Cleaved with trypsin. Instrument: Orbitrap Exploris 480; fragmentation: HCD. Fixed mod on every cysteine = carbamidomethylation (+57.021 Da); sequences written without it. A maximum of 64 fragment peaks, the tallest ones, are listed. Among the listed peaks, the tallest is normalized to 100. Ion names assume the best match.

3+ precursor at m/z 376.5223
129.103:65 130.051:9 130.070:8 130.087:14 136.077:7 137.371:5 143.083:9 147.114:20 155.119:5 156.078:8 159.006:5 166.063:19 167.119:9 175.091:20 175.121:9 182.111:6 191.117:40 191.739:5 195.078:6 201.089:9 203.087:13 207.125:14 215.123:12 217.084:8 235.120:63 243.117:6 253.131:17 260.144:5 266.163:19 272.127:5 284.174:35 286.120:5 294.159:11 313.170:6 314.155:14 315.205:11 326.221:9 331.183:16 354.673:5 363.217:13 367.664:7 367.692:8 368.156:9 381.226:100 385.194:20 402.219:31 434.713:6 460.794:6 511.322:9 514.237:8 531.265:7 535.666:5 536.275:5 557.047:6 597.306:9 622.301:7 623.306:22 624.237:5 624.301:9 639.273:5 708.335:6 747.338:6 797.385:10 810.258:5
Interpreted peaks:
m/z 147.11: y1
m/z 284.17: y2
m/z 381.23: y3
m/z 191.12: y3^2+
m/z 597.31: y5
m/z 797.39: y7
m/z 434.71: y8^2+
m/z 260.14: b2
m/z 331.18: b3
m/z 402.22: b4
m/z 531.27: b5
m/z 747.34: b7
m/z 129.10: y1-H2O
m/z 130.09: y1-NH3
m/z 266.16: y2-H2O
m/z 363.22: y3-H2O
m/z 708.34: y6-H2O
m/z 354.67: y6-H2O^2+
m/z 243.12: b2-NH3
m/z 313.17: b3-H2O
m/z 314.16: b3-NH3
m/z 385.19: b4-NH3
m/z 514.24: b5-NH3
m/z 143.08: internal-AA
m/z 175.09: internal-MA-CO
m/z 201.09: internal-AE
m/z 203.09: internal-MA
m/z 207.13: internal-PH-CO
m/z 217.08: internal-TD
m/z 235.12: internal-PH
m/z 272.13: internal-AAE
Peptide call: KMAAETDPHK - confident, 99%
Elemental formula: C47H78N14O16S
Calculated mass: 1126.5441 Da
Precursor mass error: +0.9 ppm
Intensity explained: 69%
Bond coverage: 7 of 9
Order not shown by the fragments: K1-M2, T6-D7